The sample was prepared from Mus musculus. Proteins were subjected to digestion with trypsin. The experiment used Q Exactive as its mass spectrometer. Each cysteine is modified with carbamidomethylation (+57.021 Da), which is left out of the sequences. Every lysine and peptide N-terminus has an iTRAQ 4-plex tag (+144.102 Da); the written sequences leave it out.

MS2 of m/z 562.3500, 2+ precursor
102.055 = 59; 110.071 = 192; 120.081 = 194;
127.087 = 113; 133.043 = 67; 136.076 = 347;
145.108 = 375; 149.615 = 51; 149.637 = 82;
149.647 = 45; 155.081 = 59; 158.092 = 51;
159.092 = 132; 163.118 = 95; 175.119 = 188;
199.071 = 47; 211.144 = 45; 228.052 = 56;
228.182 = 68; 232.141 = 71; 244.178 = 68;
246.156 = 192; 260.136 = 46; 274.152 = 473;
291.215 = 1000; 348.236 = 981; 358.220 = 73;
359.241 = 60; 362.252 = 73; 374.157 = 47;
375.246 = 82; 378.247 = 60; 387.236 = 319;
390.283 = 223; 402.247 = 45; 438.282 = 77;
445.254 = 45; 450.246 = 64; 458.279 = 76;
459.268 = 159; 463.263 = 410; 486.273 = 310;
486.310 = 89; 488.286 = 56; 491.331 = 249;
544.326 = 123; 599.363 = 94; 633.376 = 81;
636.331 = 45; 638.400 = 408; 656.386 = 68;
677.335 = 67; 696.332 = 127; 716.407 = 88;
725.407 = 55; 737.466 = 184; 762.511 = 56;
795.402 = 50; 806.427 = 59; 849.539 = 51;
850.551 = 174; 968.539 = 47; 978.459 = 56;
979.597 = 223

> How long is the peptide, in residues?
Residue count: 7.

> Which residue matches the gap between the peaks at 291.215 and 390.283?
That is a gap of 99.068, so it matches valine (V) (residue mass 99.068).

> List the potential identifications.
  EIVFTVK - very high, 99%

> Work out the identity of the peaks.
102.055  imm(E)
120.081  imm(F)
145.108  tag ion
246.156  a1
274.152  b1
291.215  y1
359.241  a2
387.236  b2
390.283  y2
491.331  y3
633.376  b4
638.400  y4
716.407  b5-H2O
737.466  y5
850.551  y6

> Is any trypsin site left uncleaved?
No missed sites.